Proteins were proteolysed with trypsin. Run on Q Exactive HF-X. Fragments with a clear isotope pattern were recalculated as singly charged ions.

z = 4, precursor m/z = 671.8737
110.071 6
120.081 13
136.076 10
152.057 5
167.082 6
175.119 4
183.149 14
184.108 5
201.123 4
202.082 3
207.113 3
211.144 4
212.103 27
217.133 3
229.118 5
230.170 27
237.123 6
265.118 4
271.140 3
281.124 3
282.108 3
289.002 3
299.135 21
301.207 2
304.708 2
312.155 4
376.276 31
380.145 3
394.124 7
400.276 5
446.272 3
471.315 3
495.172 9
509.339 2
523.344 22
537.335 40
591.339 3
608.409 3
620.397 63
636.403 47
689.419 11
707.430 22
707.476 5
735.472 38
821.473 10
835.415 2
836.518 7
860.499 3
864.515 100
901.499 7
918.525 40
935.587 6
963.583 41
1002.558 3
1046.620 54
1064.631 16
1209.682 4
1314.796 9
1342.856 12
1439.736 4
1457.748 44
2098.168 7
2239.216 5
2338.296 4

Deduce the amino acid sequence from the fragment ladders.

The precursor at m/z 671.8737 with charge 4+ has a neutral mass of 2683.466 Da.

The y series goes from the C-terminus, and its starting value is water plus a proton (19.018):
y1 376.276: +357.258 = K(+229.16)
y2 523.344: +147.068 = F
y3 620.397: +97.053 = P
y4 707.430: +87.033 = S
y5 821.473: +114.043 = N
y6 918.525: +97.052 = P
The whole peptide (MH+) lies 1765.95 above the last y ion, matching a stretch of undetermined residues

b series, reading in from the N-terminus, initial value a proton (1.007):
b2 400.276: +399.269 = a gap that fits A + V, or G + L/I, after taking off the terminal +229.16 (order open)
b3 537.335: +137.059 = H
b4 636.403: +99.068 = V
b5 735.472: +99.069 = V
b6 864.515: +129.043 = E
b7 963.583: +99.068 = V
b8 1064.631: +101.048 = T
b? 1457.748: +393.117 = a stretch of undetermined residues

b 1457.748 plus y 918.525 differs from the neutral mass plus two protons by 309.21 = a stretch of undetermined residues

The steps fix (399.269 Da)HVVEVT(393.117 Da)(309.21 Da)PNSPFK(tmt), where a mass stands for residues that they leave open.

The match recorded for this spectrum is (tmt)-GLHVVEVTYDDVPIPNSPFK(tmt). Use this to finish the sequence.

The gap of 399.269 is (tmt)-GL, calculated 399.268.
The gap of 393.117 is YDD, calculated 393.117.
The gap of 309.21 is VPI, calculated 309.205.
Its calculated mass is 2683.463 Da, and the precursor gives 2683.466.

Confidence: 99%
Ion assignments:
110.07 H immonium
120.08 F immonium
136.08 Y immonium
183.15 int PI-CO
184.11 int PN-CO
201.12 int VT
202.08 int NS
211.14 int PI
212.10 int PN
229.12 int VE
230.17 whole tag
237.12 int TY-CO
265.12 int TY
281.12 int PNS-H2O
299.14 int PNS
312.16 int DVP
376.28 y1
380.15 int TYD
394.12 int YDD
400.28 b2
495.17 int TYDD
509.34 a3
523.34 y2
537.34 b3
608.41 a4
620.40 y3
636.40 b4
689.42 y4-H2O
707.43 y4
707.48 a5
735.47 b5
821.47 y5
836.52 a6
864.52 b6
901.50 y6-NH3
918.53 y6
935.59 a7
963.58 b7
1046.62 b8-H2O
1064.63 b8
1209.68 b9-H2O
1439.74 b11-H2O
1457.75 b11